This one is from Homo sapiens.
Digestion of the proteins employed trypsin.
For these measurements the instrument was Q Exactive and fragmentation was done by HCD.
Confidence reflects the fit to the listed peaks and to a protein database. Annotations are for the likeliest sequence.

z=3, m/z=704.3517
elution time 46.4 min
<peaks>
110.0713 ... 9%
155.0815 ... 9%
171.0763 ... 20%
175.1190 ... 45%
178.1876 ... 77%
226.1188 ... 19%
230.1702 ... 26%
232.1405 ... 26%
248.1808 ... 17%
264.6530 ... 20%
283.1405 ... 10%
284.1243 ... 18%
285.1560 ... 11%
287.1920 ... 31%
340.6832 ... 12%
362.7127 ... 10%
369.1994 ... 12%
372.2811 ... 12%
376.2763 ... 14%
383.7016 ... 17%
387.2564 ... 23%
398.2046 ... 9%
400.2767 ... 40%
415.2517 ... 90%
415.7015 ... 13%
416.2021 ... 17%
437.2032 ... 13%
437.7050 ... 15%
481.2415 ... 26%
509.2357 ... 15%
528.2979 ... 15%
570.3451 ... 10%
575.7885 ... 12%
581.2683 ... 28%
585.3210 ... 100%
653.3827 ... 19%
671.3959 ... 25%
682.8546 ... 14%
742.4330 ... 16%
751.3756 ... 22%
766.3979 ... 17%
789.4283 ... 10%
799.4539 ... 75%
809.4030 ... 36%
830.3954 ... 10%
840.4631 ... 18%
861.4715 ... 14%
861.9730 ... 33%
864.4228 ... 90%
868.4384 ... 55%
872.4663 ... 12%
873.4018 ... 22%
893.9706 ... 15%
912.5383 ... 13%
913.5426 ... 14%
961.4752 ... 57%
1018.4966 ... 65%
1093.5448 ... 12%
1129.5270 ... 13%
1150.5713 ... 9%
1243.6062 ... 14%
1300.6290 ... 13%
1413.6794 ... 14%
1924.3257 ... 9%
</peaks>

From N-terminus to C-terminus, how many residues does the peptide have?
The peptide has 19 residues.

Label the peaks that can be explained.
y1 +R 175.1190, y2 +G 232.1405, y5 +GYE 581.2683, y7 +GI 751.3756, y8 +P(ox) 864.4228, y9 +P 961.4752, y9^2+ 481.2415, y10 +G 1018.4966, y12 +PQ 1243.6062, y13 +G 1300.6290, y14 +P(ox) 1413.6794, b1 +(tmt)-G 287.1920, b2 +Q 415.2517, b3 +P(ox) 528.2979, b4 +G 585.3210, b7 +P(ox)P(ox)G 868.4384, b9 +PQ 1093.5448, b10 +G 1150.5713, y11-17 1129.5270, a2 387.2564, internal GP 155.0815, internal P(ox)G 171.0763, internal PQ 226.1188, internal GPQ 283.1405, internal P(ox)GP(ox) 284.1243, internal P(ox)P(ox)GPQ 509.2357, tag ion 230.1702

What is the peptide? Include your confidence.
(tmt)-GQP(ox)GP(ox)P(ox)GPQGPP(ox)GIGYEGR
Estimated probability: 90%
Also possible: none found

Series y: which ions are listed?
y1, y2, y5, y7, y8, y9, y10, y12, y13 and y14.